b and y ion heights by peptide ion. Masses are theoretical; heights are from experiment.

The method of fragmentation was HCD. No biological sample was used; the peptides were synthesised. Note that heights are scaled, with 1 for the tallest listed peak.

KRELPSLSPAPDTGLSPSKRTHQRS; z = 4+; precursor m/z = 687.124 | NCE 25
106.050 0.01 [y1] / 356.211 0.01 [b6++] / 412.753 0.09 [b7++] / 456.269 0.29 [b8++] / 485.599 0.01 [y13+++] / 504.795 0.09 [b9++] / 527.330 0.02 [b4] / 540.314 0.37 [b10++] / 548.802 0.01 [y9++] / 550.633 0.05 [b16+++] /
556.292 0.68 [y15+++] / 579.971 0.04 [y16+++] / 588.840 0.01 [b11++] / 592.318 0.03 [y10++] / 612.322 0.41 [y17+++] / 641.333 0.18 [y18+++] / 646.354 0.01 [b12++] / 648.860 0.03 [y11++] / 677.371 0.08 [y12++] / 696.878 0.02 [b13++] /
711.415 0.02 [b6] / 727.895 0.18 [y13++] / 785.408 0.08 [y14++] / 824.499 0.09 [b7] / 825.446 0.04 [b16++] / 833.935 1.00 [y15++] / 869.453 0.13 [y16++] / 911.531 0.21 [b8] / 917.980 0.47 [y17++] / 961.496 0.08 [y18++] /
1079.621 0.12 [b10]

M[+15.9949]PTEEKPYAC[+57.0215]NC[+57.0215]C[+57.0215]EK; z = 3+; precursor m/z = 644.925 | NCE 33
147.113 0.19 [y1] / 245.095 0.41 [b2] / 276.155 0.10 [y2] / 346.143 0.03 [b3] / 435.649 0.08 [y6++] / 436.186 0.19 [y3] / 471.167 0.03 [y7++] / 475.186 0.05 [b4] / 532.242 0.04 [b9++] / 596.217 0.35 [y4] /
601.225 0.51 [y9++] / 604.228 0.04 [b5] / 612.257 0.05 [b10++] / 665.273 0.29 [y10++] / 710.260 0.42 [y5] / 729.794 0.11 [y11++] / 794.315 0.17 [y12++] / 844.839 0.43 [y13++] / 870.290 0.58 [y6] / 893.366 0.30 [y14++] /
941.327 0.71 [y7] / 1104.391 0.26 [y8] / 1201.443 1.00 [y9] / 1329.538 0.06 [y10]

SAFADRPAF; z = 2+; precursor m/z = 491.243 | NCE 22
159.076 0.30 [b2] / 166.086 0.09 [y1] / 237.123 0.01 [y2] / 306.145 0.23 [b3] / 334.176 0.06 [y3] / 373.185 0.01 [b7++] / 377.182 0.07 [b4] / 408.704 0.03 [b8++] / 412.208 1.00 [y7++] / 447.727 0.04 [y8++] /
490.277 0.05 [y4] / 492.209 0.01 [b5] / 605.304 0.40 [y5] / 648.310 0.07 [b6] / 676.341 0.67 [y6] / 745.363 0.01 [b7] / 816.400 0.06 [b8] / 823.410 0.66 [y7] / 894.447 0.01 [y8]

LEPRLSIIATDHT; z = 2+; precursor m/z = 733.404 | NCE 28
120.066 0.01 [y1] / 243.134 0.07 [b2] / 257.124 0.32 [y2] / 372.151 0.10 [y3] / 473.199 0.10 [y4] / 496.288 0.02 [b4] / 497.308 0.01 [b9++] / 544.236 0.13 [y5] / 605.346 0.02 [b11++] / 612.341 1.00 [y11++] /
657.320 0.04 [y6] / 673.875 0.55 [b12++] / 676.862 0.01 [y12++] / 696.404 0.02 [b6] / 770.404 0.01 [y7] / 809.488 0.09 [b7] / 922.572 0.14 [b8] / 970.520 0.01 [y9] / 993.609 0.10 [b9] / 1094.657 0.09 [b10] /
1209.684 0.54 [b11] / 1223.674 0.04 [y11]

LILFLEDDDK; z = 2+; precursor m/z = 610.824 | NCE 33
147.113 0.24 [y1] / 227.175 1.00 [b2] / 262.140 0.12 [y2] / 340.259 0.17 [b3] / 377.167 0.10 [y3] / 441.198 0.02 [y7++] / 487.328 0.03 [b4] / 492.194 0.15 [y4] / 497.740 0.03 [y8++] / 621.236 0.26 [y5] /
734.320 0.46 [y6] / 881.389 0.52 [y7] / 994.473 0.80 [y8] / 1107.557 0.07 [y9]

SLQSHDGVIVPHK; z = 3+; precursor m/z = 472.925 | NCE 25
147.113 0.05 [y1] / 191.116 0.02 [y3++] / 201.123 0.34 [b2] / 240.650 0.03 [y4++] / 284.172 0.07 [y2] / 297.192 0.08 [y5++] / 329.182 0.03 [b3] / 334.654 0.01 [b6++] / 363.164 0.02 [b7++] / 375.237 0.01 [y7++] /
381.224 0.61 [y3] / 412.698 0.04 [b8++] / 432.751 0.01 [y8++] / 469.241 0.02 [b9++] / 480.293 0.19 [y4] / 501.280 0.17 [y9++] / 518.775 0.01 [b10++] / 544.796 0.43 [y10++] / 593.377 0.28 [y5] / 608.825 1.00 [y11++] /
635.831 0.01 [b12++] / 665.367 0.08 [y12++] / 668.300 0.02 [b6] / 692.445 0.02 [y6] / 725.321 0.11 [b7] / 749.467 0.06 [y7] / 824.390 0.27 [b8] / 864.494 0.06 [y8] / 937.474 0.12 [b9] / 1001.553 0.01 [y9] /
1036.542 0.02 [b10]